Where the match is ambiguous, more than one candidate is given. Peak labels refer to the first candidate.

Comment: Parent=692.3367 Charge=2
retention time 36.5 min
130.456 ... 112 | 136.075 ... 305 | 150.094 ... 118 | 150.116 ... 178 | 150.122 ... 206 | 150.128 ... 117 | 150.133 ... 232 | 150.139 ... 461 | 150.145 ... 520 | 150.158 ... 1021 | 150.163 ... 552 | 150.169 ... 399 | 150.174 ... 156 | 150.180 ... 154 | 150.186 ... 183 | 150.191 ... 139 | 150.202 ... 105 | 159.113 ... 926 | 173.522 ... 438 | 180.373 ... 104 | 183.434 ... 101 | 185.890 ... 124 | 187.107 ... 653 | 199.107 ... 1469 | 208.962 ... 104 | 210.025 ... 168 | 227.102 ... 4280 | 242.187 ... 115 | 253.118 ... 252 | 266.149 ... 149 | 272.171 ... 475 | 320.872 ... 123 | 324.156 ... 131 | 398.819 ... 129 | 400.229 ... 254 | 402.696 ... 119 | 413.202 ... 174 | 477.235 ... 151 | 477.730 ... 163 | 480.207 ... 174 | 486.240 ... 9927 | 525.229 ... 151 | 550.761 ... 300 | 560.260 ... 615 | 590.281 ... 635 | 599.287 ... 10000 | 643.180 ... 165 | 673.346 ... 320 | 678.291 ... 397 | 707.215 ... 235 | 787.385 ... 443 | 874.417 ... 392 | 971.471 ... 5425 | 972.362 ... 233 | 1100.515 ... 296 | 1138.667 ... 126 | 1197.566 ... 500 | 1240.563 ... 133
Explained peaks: y2 +PR at 272.171, y3 +Q at 400.229, y4 +C[+57.0215] at 560.260, y5 +L at 673.346, y6 +N at 787.385, y7 +S at 874.417, y8 +P at 971.471, y8^2+ at 486.240, y9 +E at 1100.515, y9^2+ at 550.761, y10 +P at 1197.566, y10^2+ at 599.287, b2 +SV at 187.107, b4 +PE at 413.202, y8-H2O^2+ at 477.235, y8-NH3^2+ at 477.730, y10-H2O^2+ at 590.281, b3-H2O at 266.149, a2 at 159.113, PE-CO internal at 199.107, PE internal at 227.102, PEP internal at 324.156, PEPSN internal at 525.229
Proposed peptide: SVPEPSNLC[+57.0215]QPR (99%)
Modifications: carbamidomethylation on C9 | Formula: C57H94N18O20S | Backbone bonds with an ion: 9 of 11 | Protein match: TNF receptor superfamily member 1B (TNFRSF1B, F6PQ32) | Position in protein: 32-43 | Protein's organism: Equus caballus | Stretches of unproven order: S1-V2, P11-R12

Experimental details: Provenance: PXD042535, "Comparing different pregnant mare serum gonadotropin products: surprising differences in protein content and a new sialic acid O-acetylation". The sample under study is from Equus caballus. Conditions of this sample: material: pregnant mare serum gonadotropin product; product: company C. Digestion enzyme: trypsin. Note that the instrument was Q Exactive.